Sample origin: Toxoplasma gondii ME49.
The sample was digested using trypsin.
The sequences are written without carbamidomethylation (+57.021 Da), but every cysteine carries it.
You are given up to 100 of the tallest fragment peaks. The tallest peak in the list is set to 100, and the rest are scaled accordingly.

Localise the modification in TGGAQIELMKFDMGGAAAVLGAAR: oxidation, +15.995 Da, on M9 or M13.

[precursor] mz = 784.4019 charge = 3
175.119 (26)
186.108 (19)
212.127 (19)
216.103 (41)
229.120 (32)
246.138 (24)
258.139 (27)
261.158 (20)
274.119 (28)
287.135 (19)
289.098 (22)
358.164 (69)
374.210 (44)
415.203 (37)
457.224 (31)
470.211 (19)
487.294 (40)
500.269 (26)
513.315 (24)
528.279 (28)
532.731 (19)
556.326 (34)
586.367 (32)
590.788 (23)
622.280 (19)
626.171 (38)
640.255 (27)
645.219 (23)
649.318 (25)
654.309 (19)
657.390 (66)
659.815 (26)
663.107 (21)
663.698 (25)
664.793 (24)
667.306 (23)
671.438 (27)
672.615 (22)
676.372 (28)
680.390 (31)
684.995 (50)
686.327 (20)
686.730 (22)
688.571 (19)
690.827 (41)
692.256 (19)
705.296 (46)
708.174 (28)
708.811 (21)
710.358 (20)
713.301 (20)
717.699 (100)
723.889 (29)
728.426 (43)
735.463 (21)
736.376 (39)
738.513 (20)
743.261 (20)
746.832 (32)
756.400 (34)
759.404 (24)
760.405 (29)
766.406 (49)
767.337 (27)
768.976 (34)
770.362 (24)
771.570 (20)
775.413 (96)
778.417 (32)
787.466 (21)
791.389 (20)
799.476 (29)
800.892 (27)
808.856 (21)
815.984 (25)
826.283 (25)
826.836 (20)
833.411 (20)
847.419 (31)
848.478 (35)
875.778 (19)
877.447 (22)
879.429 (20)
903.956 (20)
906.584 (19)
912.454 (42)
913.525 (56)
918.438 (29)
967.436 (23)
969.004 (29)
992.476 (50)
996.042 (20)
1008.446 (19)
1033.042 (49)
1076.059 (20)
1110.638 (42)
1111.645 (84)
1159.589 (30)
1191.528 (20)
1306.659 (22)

With the modification at M9, the peptide reads TGGAQIELM[Oxidation]KFDMGGAAAVLGAAR. M9, not M13, is consistent with b12 2+ at 654.309 and y14 at 1306.659.

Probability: 98%
Explained peaks:
y1: 175.119
b4: 287.135
y4: 374.210
y5: 487.294
b6: 528.279
y6: 586.367
b12 2+: 654.309
y16 2+: 791.389
y9: 799.476
y18-NH3 2+: 903.956
y18 2+: 912.454
y11: 913.525
y19 2+: 969.004
y20 2+: 1033.042
y13: 1159.589
y14: 1306.659